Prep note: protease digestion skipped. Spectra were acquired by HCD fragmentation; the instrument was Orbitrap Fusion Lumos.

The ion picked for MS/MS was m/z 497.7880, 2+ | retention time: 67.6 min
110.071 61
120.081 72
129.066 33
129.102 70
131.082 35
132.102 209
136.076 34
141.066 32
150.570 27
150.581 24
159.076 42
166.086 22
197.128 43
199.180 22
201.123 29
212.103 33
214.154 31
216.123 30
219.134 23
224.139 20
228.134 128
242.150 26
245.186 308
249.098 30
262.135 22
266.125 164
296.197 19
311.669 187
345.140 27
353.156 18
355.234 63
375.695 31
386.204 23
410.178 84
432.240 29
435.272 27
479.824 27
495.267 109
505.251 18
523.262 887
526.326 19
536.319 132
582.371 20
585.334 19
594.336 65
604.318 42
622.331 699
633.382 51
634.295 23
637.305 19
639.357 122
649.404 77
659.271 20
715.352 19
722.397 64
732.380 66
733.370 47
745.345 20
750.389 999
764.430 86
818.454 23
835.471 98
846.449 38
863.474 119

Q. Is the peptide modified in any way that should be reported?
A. None to report.

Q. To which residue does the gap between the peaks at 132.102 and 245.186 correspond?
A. Gap of 113.084 observed, consistent with residue mass 113.084 for leucine or isoleucine (L/I).

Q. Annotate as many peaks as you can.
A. 110.071 Imm-H | 132.102 y1 | 214.154 QL-CO internal | 228.134 VQ internal | 242.150 QL internal | 245.186 y2 | 249.098 b2-NH3 | 262.135 b5^2 | 266.125 b2 | 311.669 b6^2 | 353.156 b3 | 355.234 y3-H2O | 375.695 b7^2 | 386.204 QSGI internal | 410.178 b4 | 432.240 b8^2 | 495.267 a5 | 505.251 b5-H2O | 523.262 b5 | 594.336 a6 | 604.318 b6-H2O | 622.331 b6 | 722.397 a7 | 732.380 b7-H2O | 733.370 b7-NH3 | 750.389 b7 | 846.449 b8-NH3 | 863.474 b8

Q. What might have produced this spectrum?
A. HQSGIVQLL [99%]

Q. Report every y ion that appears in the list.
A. y1 and y2.

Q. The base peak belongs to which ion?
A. The peak at m/z 750.389 is b7: the first 7 residues (HQSGIVQ), charge 1+.

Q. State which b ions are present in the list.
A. b2, b3, b4, b5, b6, b7 and b8.

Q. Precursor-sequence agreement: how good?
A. theoretical_mz=497.7876; error=+0.7 ppm.